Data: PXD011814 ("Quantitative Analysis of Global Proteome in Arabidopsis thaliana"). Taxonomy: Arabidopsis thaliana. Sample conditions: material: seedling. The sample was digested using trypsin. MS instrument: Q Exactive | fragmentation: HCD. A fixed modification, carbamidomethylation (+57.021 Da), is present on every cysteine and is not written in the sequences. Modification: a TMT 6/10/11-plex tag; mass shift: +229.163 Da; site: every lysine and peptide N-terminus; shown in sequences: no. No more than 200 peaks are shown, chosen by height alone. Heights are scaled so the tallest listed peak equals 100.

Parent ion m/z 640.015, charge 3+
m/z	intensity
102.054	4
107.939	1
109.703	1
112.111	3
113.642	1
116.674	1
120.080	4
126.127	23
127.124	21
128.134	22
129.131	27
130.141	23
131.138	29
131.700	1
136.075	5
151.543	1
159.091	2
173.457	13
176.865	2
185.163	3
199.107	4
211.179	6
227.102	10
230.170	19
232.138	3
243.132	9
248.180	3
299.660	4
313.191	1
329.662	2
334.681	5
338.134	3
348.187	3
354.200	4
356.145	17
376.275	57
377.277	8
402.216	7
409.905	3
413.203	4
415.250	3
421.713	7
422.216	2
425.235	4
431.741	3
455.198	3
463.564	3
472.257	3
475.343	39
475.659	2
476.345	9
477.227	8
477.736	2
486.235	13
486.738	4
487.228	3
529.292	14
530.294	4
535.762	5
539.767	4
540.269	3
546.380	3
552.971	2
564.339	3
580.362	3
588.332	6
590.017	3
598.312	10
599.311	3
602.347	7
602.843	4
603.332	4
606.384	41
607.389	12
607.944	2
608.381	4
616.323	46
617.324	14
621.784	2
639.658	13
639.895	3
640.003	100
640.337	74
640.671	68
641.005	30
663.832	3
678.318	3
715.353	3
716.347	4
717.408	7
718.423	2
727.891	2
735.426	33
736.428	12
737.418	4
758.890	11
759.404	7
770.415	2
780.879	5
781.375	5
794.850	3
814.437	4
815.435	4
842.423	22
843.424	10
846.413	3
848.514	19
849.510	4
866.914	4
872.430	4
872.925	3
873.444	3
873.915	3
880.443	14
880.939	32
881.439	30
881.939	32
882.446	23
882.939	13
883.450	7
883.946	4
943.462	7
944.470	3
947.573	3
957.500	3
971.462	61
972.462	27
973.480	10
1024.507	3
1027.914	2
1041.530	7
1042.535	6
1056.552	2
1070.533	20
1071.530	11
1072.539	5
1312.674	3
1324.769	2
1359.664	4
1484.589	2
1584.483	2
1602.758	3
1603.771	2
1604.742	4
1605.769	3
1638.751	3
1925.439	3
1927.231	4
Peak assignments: 376.275 y1 +K, 475.343 y2 +V, 606.384 y3 +M, 735.426 y4 +E, 848.514 y5 +L, 947.573 y6 +V, 603.332 y8++ +EE, 415.250 b2 +NA, 529.292 b3 +N, 616.323 b4 +S, 842.423 b6 +PE, 971.462 b7 +E, 1070.533 b8 +V, 717.408 y4-H2O, 598.312 b4-H2O, 588.332 a4, 943.462 a7, 1042.535 a8, 199.107 PE-CO internal, 227.102 PE internal, 243.132 LE internal, 338.134 PEE-H2O internal, 356.145 PEE internal, 102.054 imm E, 230.170 tag ion, 126.127 tag reporter, 127.124 tag reporter, 128.134 tag reporter, 129.131 tag reporter, 130.141 tag reporter, 131.138 tag reporter, 377.277 y1 13C, 476.345 y2 13C, 530.294 b3 13C, 599.311 b4-H2O 13C, 607.389 y3 13C, 617.324 b4 13C, 736.428 y4 13C, 843.424 b6 13C, 849.510 y5 13C, 944.470 a7 13C, 972.462 b7 13C, 1071.530 b8 13C, 1072.539 b8 13C2
Match: NANSPEEVLEMVK
P(correct): 99%
Mods: only the fixed ones | Chemical formula: C77[13C]8H142N18[15N]2O27S | Intensity explained: 49% | Bond coverage: 11 of 12